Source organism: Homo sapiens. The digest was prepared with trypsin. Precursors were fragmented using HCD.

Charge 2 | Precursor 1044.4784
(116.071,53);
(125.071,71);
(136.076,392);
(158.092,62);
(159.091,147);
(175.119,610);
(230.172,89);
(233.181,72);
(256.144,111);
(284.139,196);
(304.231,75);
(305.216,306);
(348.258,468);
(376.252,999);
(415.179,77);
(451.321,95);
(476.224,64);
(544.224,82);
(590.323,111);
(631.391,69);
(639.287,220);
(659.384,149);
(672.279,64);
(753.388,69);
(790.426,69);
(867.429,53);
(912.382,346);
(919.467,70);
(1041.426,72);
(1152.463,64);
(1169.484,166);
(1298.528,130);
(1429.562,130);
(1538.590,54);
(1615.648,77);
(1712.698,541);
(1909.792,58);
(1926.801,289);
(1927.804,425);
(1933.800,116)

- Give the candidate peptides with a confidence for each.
  (tmtpro)-APWMEQEGSEYWDR
Estimated probability: 0.99
Other possibilities: none

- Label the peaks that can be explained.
  - y1, 175.12
- y3, 476.22
- y4, 639.29
- y7, 912.38
- y8, 1041.43
- y9, 1169.48
- y10, 1298.53
- y11, 1429.56
- y12, 1615.65
- y13, 1712.70
- b1, 376.25
- b3, 659.38
- b4, 790.43
- b5, 919.47
- y1-NH3, 158.09
- y9-NH3, 1152.46
- a1, 348.26
- a3, 631.39
- int. PW-CO, 256.14
- int. PW, 284.14
- int. PWM, 415.18
- int. PWME, 544.22
- int. PWMEQ, 672.28
- imm Y, 136.08
- imm W, 159.09
- whole tag, 305.22

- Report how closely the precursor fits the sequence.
  Calculated m/z: 1044.4762; error: +2.1 ppm.

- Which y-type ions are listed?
  y1, y3, y4, y7, y8, y9, y10, y11, y12 and y13.